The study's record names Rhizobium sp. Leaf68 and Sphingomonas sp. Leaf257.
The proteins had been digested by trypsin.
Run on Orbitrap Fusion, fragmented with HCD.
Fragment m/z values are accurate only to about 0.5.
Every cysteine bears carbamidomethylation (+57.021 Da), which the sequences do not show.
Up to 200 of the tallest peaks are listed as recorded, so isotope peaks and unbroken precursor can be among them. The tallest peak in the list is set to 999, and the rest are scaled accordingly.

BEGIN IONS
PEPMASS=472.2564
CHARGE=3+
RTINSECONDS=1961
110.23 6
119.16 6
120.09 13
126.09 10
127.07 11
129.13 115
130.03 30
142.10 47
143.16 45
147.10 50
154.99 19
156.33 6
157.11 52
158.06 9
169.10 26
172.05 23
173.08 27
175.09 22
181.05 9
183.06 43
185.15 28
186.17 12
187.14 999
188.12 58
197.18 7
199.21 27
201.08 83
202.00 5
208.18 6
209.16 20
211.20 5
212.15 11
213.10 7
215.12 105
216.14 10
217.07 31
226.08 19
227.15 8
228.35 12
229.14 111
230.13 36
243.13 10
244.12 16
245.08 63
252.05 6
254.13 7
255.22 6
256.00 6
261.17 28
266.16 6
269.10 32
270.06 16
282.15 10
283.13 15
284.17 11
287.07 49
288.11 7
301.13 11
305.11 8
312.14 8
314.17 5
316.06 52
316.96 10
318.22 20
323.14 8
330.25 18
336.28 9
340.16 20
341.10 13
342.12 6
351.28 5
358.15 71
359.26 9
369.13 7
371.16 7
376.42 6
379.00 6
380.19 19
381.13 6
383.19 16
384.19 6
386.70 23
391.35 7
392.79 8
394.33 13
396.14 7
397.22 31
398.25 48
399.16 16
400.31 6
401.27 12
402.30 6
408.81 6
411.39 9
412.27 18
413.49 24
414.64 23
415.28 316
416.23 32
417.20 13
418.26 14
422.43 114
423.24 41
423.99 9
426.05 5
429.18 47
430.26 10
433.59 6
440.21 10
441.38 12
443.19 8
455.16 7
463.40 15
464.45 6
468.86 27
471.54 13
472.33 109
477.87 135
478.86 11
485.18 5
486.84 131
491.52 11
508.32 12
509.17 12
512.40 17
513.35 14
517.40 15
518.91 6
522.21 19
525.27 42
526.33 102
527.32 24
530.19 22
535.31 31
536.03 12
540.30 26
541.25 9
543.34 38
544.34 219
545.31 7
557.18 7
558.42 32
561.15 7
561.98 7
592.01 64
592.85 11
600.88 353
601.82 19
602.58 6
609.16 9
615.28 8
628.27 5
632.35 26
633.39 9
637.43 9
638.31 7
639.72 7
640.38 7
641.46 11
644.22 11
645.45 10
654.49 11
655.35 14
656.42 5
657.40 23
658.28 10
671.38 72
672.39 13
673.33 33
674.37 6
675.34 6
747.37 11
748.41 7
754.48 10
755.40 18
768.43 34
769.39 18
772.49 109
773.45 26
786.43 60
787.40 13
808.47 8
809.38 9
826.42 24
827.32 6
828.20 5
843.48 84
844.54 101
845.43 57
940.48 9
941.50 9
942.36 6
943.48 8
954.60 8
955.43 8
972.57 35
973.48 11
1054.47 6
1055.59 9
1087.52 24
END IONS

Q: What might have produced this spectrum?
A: {"TILDEATKQPGNK": "99%"}

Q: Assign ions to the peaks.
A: y1 (147.10) | y2 (261.17) | y4 (415.28) | y5 (543.34) | y6 (671.38) | y7 (772.49) | y7++ (386.70) | y8 (843.48) | y8++ (422.43) | y9 (972.57) | y9++ (486.84) | y10 (1087.52) | y11++ (600.88) | y12++ (657.40) | b2 (215.12) | y1-H2O (129.13) | y4-H2O (397.22) | y4-NH3 (398.25) | y5-H2O (525.27) | y5-NH3 (526.33) | y8-NH3 (826.42) | y9-H2O++ (477.87) | a2 (187.14) | y10++ or a5 (544.34) | y4-NH3 isotope (399.16) | y4 isotope (416.23) | y5-NH3 isotope (527.32) | y6 isotope (672.39) | y7 isotope (773.45) | y8-NH3 isotope (827.32) | y9 isotope (973.48)

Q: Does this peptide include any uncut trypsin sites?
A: The number of missed sites is 1: after K8.